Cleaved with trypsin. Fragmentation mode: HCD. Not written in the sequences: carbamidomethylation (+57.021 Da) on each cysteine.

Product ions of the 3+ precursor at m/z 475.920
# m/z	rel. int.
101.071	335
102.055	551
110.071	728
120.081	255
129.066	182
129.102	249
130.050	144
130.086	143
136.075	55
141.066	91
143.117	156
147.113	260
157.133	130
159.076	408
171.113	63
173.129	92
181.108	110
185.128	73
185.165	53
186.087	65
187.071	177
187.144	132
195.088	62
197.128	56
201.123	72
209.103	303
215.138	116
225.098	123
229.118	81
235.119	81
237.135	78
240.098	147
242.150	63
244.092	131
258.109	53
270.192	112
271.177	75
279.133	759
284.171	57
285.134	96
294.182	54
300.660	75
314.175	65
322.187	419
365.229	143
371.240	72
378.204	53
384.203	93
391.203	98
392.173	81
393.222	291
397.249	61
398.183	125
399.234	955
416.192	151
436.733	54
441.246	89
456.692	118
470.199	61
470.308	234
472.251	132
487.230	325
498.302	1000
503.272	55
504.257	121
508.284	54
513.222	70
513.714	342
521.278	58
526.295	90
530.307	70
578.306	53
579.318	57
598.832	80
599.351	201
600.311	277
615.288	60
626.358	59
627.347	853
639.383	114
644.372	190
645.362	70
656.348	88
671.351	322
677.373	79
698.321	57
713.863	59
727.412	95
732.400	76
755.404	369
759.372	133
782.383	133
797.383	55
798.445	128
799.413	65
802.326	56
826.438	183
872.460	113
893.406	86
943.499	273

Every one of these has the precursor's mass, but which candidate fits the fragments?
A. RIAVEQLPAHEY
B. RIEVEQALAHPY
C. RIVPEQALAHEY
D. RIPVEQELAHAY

Answer: B

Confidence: high, 99%
What each peak is: immonium Q = 101.071, immonium E = 102.055, immonium H = 110.071, immonium Y = 136.075, b2 = 270.192, y2 = 279.133, y5++ = 300.660, b5++ = 314.175, LAH internal = 322.187, a3 = 371.240, b6++ = 378.204, ALAH internal = 393.222, y3-H2O = 398.183, b3 = 399.234, y3 = 416.192, a4 = 470.308, y4 = 487.230, b4 = 498.302, a5 = 599.351, y5 = 600.311, b5 = 627.347, y6 = 671.351, a6 = 727.412, b6 = 755.404, y7-NH3 = 782.383, a7 = 798.445, y7 = 799.413, b7 = 826.438